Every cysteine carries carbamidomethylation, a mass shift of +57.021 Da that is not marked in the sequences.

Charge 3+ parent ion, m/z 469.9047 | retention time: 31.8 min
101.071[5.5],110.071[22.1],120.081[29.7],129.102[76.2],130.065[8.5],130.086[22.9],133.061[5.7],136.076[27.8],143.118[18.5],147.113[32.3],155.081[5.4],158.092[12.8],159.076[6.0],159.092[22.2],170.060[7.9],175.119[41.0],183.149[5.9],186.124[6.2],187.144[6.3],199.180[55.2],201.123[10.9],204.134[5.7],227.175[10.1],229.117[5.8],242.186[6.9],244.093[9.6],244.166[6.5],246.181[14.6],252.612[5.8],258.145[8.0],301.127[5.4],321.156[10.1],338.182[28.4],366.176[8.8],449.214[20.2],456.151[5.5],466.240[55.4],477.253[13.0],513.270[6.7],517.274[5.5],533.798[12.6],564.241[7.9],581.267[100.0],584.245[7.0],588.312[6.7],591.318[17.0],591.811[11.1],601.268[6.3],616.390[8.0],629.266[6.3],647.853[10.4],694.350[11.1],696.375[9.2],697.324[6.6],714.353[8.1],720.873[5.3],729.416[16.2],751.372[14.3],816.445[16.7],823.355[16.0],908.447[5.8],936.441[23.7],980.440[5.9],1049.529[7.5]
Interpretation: IKWNDGLDQYR
Match confidence: 0.98
Close rivals: -
Molecular formula: C63H94N18O19
Calculated mass: 1406.6943 Da
Share of listed intensity explained: 38%
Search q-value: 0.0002
Protein match: 3'-phosphoadenosine 5'-phosphosulfate synthase 2 (PAPSS2, A0A3Q2HJZ9)
Location: 382-392
Order not fixed by the main ion series: I1-K2, N4-D5
Interpreted peaks: 101.071 = Imm-Q, 136.076 = Imm-Y, 158.092 = y1-NH3, 159.092 = Imm-W, 175.119 = y1, 242.186 = b2, 321.156 = y2-NH3, 338.182 = y2, 449.214 = y3-NH3, 466.240 = y3, 564.241 = y4-NH3, 581.267 = y4, 694.350 = y5, 697.324 = b6-NH3, 714.353 = b6, 751.372 = y6, 980.440 = y8

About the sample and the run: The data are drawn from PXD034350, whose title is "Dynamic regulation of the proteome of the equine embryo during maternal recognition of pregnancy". Biological source: Equus caballus. Sample details: material: embryo (conceptus). The proteins underwent trypsin digestion. Run on Q Exactive HF, fragmented with HCD.